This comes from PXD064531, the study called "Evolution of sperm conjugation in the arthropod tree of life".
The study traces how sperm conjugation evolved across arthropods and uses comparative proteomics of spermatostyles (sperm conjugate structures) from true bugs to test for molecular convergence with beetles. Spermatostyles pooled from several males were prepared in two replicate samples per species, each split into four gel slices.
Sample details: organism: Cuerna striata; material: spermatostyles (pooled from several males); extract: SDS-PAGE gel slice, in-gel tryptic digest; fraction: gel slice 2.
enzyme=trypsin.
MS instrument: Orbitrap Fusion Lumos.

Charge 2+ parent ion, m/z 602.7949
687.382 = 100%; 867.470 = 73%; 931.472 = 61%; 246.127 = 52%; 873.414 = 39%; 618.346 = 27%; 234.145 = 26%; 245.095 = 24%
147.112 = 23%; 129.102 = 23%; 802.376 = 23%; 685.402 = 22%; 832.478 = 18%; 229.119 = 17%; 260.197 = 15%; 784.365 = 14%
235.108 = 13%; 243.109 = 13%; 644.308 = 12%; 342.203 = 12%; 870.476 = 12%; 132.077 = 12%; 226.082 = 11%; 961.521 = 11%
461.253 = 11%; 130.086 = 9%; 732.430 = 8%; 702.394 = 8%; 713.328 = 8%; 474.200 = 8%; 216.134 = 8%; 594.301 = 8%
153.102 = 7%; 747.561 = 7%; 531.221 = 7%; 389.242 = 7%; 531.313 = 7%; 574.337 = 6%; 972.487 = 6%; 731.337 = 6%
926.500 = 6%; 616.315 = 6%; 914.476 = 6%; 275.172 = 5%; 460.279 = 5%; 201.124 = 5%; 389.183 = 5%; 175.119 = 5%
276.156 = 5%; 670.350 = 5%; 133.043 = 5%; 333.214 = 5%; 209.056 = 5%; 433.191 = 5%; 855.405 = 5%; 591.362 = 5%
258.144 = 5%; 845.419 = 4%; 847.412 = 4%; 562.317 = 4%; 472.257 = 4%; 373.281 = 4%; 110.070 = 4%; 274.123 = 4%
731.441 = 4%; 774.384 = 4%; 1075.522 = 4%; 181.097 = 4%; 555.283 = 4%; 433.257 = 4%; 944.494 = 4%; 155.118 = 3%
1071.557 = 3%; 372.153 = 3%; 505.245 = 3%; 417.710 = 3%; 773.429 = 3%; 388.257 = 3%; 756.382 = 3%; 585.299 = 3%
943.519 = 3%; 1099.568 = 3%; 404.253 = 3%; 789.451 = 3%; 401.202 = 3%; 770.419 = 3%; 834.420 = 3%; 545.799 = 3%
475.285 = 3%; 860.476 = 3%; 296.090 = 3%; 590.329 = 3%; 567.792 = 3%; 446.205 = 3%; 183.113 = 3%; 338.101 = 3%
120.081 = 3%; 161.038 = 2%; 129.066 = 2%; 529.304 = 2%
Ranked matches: {"C[+57.0215]IPM[+15.9949]PGSTGLR": "near certain"}
Theoretical neutral mass: 1203.5740 Da
Error: +1.0 ppm
Bonds covered: 5 of 10
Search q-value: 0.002
What each peak is: [(175.119, "y1"), (590.329, "y6"), (687.382, "y7"), (834.420, "y8"), (417.710, "y8++"), (931.472, "y9"), (274.123, "b2"), (670.350, "y7-NH3"), (770.419, "y8-CH4SO"), (867.470, "y9-CH4SO"), (133.043, "a1"), (246.127, "a2")]
Another precursor seems to contribute: NQETISAALEK, 2+, precursor 602.31. Ions: y1 147.112, b2 243.109, y2 276.156, b3 372.153, y3 389.242, y4 460.279, y5 531.313, y6 618.346, y8 832.478, y9 961.521